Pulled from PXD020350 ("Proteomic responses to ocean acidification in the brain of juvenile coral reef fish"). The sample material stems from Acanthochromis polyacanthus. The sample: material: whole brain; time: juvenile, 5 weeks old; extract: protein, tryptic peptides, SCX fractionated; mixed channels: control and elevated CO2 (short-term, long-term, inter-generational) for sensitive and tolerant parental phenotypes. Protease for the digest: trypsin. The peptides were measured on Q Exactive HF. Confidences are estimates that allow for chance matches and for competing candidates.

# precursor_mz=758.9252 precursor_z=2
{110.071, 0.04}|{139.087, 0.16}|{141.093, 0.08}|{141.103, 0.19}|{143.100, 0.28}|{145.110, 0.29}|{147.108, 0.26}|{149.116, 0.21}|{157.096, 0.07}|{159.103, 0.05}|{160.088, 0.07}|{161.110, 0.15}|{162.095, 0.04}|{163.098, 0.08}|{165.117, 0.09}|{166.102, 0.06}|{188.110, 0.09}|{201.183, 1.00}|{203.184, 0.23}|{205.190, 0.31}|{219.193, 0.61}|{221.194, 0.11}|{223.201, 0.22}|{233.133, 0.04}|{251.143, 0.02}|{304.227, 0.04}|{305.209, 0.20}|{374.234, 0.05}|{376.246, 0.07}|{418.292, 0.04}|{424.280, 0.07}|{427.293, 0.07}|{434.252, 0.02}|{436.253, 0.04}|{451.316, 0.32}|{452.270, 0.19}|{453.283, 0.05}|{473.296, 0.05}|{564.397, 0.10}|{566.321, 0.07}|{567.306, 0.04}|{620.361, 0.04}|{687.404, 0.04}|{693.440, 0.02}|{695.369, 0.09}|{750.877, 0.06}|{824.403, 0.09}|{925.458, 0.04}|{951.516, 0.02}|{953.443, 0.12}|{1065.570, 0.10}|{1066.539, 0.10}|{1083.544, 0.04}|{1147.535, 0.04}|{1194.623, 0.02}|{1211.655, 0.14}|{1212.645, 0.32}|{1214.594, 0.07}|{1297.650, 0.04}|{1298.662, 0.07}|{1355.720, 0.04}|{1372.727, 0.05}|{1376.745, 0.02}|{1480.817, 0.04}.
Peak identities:
451.316 y1 +K[iTRAQ8plex]
564.397 y2 +L
693.440 y3 +E
951.516 y5 +EE
1065.570 y6 +N
566.321 b2 +[iTRAQ8plex]-FN
695.369 b3 +E
824.403 b4 +E
953.443 b5 +E
1066.539 b6 +L
424.280 a1
305.209 intact tag
Call: [iTRAQ8plex]-FNEEELK[iTRAQ8plex]
How sure: good, 90%
Mods: an iTRAQ 8-plex tag on the N-terminus and an iTRAQ 8-plex tag on K7
Share of listed intensity explained: 17%
Observed mass: 1515.836 Da
Stretches of unproven order: none